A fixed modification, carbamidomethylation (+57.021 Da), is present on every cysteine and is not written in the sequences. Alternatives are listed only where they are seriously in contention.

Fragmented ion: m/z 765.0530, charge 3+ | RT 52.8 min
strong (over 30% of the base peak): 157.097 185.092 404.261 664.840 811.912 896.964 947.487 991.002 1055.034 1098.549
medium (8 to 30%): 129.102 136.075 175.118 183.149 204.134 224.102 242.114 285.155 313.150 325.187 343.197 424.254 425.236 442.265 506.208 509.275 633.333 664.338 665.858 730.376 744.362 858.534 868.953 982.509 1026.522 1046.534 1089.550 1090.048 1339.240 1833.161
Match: PSGASTGIYEALELRDNDKTR (almost certain, 99%)
Calculated monoisotopic mass: 2292.1346 Da; Error: +1.1 ppm; Explained intensity: 75%; From protein: Alpha-enolase (ENO1, P06733); Protein's organism: Homo sapiens; Measured neutral mass: 2292.137 Da
Ion assignments:
m/z 136.075: immonium Y
m/z 157.097: a(2)
m/z 175.118: y(1)
m/z 185.092: b(2)
m/z 224.102: b(3)-H2O
m/z 242.114: b(3)
m/z 285.155: a(4)
m/z 313.150: b(4)
m/z 404.261: y(3)
m/z 509.275: y(8)²⁺
m/z 633.333: y(5)
m/z 665.858: y(11)²⁺
m/z 730.376: y(12)²⁺
m/z 811.912: y(13)²⁺
m/z 896.964: y(15)²⁺
m/z 947.487: y(16)²⁺
m/z 991.002: y(17)²⁺
m/z 1026.522: y(18)²⁺
m/z 1055.034: y(19)²⁺
m/z 1089.550: y(20)-H2O²⁺
m/z 1090.048: y(20)-H2O²⁺ 13C
m/z 1098.549: y(20)²⁺

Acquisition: The sample was prepared from Homo sapiens. Sample conditions: clinical group: histologically normal; time: fetal; material: ovary; extract: basic reversed-phase peptide fractionation; method: basic reversed-phase fractionation, LTQ Orbitrap Elite; fraction: 10. Fragmentation used: HCD.